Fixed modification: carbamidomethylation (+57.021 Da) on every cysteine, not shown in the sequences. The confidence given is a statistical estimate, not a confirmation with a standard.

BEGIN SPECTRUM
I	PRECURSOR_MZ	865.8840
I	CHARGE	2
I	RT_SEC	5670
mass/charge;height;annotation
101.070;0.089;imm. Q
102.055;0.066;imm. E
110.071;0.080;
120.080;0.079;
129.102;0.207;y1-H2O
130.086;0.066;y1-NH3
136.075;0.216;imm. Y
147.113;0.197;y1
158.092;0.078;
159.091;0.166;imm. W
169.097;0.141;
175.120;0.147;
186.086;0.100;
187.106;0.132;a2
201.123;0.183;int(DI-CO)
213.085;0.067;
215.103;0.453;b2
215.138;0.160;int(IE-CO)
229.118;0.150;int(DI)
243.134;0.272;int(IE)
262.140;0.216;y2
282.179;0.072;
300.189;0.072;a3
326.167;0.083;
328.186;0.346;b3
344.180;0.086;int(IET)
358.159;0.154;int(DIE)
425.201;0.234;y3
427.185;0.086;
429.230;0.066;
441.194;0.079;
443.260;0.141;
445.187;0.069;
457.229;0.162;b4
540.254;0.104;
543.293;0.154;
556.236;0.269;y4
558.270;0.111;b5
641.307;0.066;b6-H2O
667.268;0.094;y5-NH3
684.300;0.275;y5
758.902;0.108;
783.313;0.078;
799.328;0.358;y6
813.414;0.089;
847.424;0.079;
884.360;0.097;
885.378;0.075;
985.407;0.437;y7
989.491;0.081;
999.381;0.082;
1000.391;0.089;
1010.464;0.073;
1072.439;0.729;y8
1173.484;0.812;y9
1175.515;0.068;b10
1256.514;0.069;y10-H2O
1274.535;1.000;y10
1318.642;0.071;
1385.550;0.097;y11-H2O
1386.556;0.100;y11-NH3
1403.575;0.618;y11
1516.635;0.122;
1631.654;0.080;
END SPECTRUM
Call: VDIETTSWDQMYDK (very high)
Mods: none | Calculated mass: 1729.7505 Da | Precursor error: +1.7 ppm | Matched intensity: 77% | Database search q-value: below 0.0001 | Precursor neutral mass: 1729.753 Da | Residues whose order the peaks leave open: V1-D2

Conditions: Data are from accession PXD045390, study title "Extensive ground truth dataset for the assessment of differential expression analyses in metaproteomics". Protease used: trypsin. Instrument and fragmentation method: Orbitrap Exploris 480, HCD.